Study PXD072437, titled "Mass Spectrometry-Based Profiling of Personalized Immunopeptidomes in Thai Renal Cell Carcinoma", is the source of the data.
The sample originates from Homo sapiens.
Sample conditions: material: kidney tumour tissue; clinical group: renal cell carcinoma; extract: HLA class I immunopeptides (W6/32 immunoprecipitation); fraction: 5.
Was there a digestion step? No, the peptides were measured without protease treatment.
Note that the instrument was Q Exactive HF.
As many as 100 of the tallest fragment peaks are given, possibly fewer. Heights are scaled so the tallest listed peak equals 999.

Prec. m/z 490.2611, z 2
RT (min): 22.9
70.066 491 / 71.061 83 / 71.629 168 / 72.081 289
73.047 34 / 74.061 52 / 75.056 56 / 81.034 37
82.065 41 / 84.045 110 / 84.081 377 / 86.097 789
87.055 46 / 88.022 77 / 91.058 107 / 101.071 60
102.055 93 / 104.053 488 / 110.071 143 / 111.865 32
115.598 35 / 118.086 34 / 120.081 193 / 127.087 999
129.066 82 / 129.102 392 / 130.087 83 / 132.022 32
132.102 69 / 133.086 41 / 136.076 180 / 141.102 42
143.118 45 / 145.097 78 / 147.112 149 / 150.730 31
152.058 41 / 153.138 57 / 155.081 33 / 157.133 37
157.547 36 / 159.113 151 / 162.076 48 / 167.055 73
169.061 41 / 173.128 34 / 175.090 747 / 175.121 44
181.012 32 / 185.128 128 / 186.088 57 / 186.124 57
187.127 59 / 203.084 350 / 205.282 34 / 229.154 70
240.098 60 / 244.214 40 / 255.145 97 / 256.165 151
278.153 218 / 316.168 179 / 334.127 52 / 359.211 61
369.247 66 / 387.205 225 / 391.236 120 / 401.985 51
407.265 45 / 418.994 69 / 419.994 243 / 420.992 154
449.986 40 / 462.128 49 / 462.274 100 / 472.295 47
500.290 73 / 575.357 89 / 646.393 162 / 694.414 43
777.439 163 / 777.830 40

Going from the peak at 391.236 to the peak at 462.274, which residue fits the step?
Peak-to-peak difference 71.038; matches alanine (A), residue mass 71.037.

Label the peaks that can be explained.
147.112 y1, 278.153 y2, 391.236 y3, 462.274 y4, 575.357 y5, 646.393 y6, 777.439 y7, 203.084 b2, 334.127 b3, 129.102 y1-H2O, 130.087 y1-NH3, 175.090 a2, 256.165 int(AIA), 316.168 int(MAI), 369.247 int(AIAI), 387.205 int(MAIA), 84.081 imm K-NH3, 86.097 imm L/I, 104.053 imm M

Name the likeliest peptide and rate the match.
AMMAIAIMK, 99%